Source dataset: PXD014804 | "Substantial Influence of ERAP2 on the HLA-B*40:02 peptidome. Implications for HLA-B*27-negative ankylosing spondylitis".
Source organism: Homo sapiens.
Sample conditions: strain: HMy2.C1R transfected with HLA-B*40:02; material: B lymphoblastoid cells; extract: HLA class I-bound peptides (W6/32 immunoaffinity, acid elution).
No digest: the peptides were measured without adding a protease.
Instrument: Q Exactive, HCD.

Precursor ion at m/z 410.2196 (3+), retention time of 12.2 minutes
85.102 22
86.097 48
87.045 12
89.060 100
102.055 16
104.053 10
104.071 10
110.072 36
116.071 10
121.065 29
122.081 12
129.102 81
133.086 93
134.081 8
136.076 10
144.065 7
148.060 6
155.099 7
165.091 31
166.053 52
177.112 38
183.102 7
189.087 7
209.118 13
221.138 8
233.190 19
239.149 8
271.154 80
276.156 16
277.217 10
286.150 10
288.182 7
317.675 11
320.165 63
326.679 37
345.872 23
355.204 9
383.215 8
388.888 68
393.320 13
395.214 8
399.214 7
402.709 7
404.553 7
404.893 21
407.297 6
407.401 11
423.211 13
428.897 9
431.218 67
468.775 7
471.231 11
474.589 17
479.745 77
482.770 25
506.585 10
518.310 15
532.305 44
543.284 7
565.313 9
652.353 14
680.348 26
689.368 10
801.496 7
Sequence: REHKDKGLVM(ox) - very strong, 99%
Source protein: Zinc finger protein 687 (ZNF687, Q8N1G0); Organism: Homo sapiens; Measured neutral mass: 1227.637 Da
Ion assignments: 86.097 is imm L/I, 102.055 is imm E, 104.053 is imm M, 110.072 is imm H, 166.053 is y1, 276.156 is b4^2, 286.150 is b2, 388.888 is precursor-CH4SO^3, 395.214 is a3, 423.211 is b3, 482.770 is b8^2, 532.305 is b9^2